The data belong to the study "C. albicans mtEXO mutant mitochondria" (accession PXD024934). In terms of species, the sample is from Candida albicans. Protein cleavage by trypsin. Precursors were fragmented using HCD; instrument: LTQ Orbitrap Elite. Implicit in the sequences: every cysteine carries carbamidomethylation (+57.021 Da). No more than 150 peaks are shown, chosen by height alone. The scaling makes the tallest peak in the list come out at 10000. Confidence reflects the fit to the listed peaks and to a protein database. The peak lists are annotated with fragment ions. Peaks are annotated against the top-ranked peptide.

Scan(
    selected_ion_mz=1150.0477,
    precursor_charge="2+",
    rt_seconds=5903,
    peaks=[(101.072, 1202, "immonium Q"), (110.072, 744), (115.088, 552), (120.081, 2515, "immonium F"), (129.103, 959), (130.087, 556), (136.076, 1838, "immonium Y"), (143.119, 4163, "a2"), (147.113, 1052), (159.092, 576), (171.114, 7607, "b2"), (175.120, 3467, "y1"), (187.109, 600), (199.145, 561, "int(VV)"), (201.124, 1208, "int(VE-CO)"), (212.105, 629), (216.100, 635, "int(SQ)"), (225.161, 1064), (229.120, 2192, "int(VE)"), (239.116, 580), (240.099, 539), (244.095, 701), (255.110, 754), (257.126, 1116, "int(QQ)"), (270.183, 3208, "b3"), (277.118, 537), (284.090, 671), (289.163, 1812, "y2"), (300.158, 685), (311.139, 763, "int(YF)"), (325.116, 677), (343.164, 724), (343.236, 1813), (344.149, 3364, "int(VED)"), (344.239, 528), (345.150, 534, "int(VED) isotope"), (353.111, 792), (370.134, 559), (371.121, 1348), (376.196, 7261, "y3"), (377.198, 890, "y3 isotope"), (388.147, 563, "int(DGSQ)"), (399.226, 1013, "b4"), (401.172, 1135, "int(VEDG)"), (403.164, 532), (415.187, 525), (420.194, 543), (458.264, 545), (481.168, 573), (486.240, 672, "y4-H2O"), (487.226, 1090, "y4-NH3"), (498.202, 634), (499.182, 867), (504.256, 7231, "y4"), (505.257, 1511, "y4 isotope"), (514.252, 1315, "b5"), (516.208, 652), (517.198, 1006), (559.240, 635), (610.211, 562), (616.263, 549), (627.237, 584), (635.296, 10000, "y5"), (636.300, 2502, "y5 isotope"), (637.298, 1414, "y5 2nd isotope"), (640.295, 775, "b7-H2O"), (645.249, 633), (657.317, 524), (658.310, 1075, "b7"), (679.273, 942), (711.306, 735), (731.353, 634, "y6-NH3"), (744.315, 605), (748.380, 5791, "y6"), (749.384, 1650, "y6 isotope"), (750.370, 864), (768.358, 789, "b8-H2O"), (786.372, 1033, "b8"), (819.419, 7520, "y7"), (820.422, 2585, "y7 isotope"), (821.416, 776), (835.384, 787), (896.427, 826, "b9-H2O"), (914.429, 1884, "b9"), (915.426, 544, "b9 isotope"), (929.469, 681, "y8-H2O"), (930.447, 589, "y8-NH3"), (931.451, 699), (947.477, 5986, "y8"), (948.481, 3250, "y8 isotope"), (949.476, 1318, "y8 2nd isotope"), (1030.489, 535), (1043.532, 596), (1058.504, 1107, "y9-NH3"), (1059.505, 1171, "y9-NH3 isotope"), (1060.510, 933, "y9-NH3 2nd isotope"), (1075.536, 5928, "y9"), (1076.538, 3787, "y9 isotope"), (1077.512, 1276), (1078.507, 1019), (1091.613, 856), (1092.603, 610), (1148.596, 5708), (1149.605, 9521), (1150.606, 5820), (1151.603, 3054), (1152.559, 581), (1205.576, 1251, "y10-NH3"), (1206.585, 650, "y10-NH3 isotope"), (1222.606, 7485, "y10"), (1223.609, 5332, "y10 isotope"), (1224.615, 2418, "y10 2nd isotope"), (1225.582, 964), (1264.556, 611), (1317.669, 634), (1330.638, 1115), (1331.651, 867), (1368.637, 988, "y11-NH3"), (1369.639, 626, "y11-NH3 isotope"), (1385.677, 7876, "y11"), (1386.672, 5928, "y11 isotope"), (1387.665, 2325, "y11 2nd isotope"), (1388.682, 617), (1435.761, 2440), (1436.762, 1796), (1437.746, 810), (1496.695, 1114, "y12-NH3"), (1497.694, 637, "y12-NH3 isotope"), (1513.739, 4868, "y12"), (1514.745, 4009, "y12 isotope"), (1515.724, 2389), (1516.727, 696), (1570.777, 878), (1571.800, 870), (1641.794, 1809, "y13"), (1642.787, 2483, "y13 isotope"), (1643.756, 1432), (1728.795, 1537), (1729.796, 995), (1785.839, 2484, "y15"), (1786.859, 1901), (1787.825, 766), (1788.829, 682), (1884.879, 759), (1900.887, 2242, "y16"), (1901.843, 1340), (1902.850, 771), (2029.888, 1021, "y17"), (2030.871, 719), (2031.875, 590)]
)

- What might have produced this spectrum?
  AVVEDGSQQYFQQALMQSNR (high, 99%)